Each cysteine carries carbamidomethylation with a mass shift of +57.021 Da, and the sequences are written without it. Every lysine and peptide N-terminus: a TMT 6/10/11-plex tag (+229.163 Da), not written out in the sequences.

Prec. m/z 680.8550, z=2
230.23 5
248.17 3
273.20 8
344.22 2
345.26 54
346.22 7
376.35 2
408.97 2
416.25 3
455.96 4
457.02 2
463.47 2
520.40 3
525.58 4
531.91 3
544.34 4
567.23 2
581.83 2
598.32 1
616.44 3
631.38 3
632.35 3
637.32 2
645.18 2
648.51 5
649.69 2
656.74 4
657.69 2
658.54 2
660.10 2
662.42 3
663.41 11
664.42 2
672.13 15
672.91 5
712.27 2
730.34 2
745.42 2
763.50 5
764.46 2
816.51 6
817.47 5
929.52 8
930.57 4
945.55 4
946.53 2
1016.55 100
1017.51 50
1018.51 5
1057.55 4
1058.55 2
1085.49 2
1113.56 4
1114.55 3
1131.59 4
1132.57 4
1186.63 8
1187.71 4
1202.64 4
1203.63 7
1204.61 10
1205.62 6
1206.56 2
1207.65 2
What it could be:
- N(+0.98)AQSNALQER (confidence 0.98)
Calculated mass: 1359.6945 Da | Precursor error: +0.7 ppm | Explained intensity: 63% | Bonds covered: 9 of 9 | Source protein: Cation-independent mannose-6-phosphate receptor (IGF2R, P11717) | Location: 2437-2446 | Organism: Homo sapiens | Observed mass: 1359.695 Da | Residues whose order the peaks leave open: none
Peak labels: 616.44 (y5), 945.55 (y8), 1016.55 (y9), 345.26 (b1), 416.25 (b2), 544.34 (b3), 631.38 (b4), 745.42 (b5), 816.51 (b6), 929.52 (b7), 1057.55 (b8), 1186.63 (b9), 672.13 (prec-18^2), 930.57 (b7 M+1), 946.53 (y8 M+1), 1017.51 (y9 M+1), 1058.55 (b8 M+1), 1187.71 (b9 M+1)

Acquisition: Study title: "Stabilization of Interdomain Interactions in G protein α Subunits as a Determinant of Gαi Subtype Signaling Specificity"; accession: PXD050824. This sample is of Homo sapiens origin. Protease: trypsin. Setup: Orbitrap Fusion, CID. Fragment m/z values are accurate only to about 0.5.